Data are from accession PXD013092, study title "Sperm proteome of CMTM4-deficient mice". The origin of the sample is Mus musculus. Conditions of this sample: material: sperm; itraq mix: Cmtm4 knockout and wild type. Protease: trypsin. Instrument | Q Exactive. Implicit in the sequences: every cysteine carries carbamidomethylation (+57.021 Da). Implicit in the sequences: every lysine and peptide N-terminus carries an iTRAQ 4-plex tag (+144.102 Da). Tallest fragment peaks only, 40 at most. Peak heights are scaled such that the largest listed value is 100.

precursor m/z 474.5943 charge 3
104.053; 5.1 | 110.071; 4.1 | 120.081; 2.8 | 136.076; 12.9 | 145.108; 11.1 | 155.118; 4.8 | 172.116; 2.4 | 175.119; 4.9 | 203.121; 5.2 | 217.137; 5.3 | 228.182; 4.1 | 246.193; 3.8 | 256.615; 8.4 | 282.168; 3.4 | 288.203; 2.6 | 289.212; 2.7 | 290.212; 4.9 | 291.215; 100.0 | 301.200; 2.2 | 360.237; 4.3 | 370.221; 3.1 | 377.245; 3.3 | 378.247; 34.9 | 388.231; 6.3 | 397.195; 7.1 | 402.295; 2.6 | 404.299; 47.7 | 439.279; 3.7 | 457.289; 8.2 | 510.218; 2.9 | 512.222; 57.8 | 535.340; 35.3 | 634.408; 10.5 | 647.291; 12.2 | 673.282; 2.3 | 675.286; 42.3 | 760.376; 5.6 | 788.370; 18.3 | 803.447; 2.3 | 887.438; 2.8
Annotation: immonium M = 104.053; immonium H = 110.071; immonium Y = 136.076; whole tag = 145.108; b3++ = 256.615; b1 = 282.168; y1 = 291.215; b2 = 397.195; y2 = 404.299; b3 = 512.222; y3 = 535.340; y4 = 634.408; a4 = 647.291; b4 = 675.286; a5 = 760.376; b5 = 788.370; b6 = 887.438
Peptide call: HDDYLVMLK
Estimated confidence: almost certain
Precursor mass error: -1.2 ppm | Backbone bonds with an ion: 8 of 8 | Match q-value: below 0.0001 | Observed mass: 1420.761 Da